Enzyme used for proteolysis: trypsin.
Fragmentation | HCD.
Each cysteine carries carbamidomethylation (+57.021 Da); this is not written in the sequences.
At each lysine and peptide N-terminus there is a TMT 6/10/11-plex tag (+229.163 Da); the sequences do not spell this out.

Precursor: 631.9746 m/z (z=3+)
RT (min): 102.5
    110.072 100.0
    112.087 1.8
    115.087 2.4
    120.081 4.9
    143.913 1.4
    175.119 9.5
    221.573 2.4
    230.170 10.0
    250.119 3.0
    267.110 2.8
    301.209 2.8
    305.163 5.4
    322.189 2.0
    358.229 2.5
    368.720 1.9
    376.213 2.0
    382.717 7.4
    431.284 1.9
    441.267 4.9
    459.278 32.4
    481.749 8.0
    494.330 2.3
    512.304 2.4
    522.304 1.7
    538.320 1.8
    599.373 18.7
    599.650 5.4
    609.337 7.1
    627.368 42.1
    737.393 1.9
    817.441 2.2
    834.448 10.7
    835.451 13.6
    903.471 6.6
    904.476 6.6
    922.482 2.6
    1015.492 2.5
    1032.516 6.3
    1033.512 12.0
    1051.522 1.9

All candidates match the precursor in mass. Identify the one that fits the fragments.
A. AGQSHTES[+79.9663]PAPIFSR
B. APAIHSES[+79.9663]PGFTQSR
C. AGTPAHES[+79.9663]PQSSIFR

C, namely AGTPAHES[+79.9663]PQSSIFR. b and y ions that find a matching peak: 4 for A, 2 for B and 11 for C.

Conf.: 99%
Peak assignments:
ion	m/z
y1	175.119
y2	322.189
y4	522.304
y5	609.337
y6	737.393
y7	834.448
b1	301.209
b2	358.229
b3	459.278
b5	627.368
b6 2+	382.717
y2-NH3	305.163
y8-H3PO4	903.471
y9-H3PO4	1032.516
b3-H2O	441.267
b4-H2O	538.320
b8-H3PO4 2+	481.749
a3	431.284
a5	599.373
internal HE	267.110
immonium H	110.072
immonium R-NH3	112.087
immonium F	120.081
tag ion	230.170
y8-H3PO4 isotope	904.476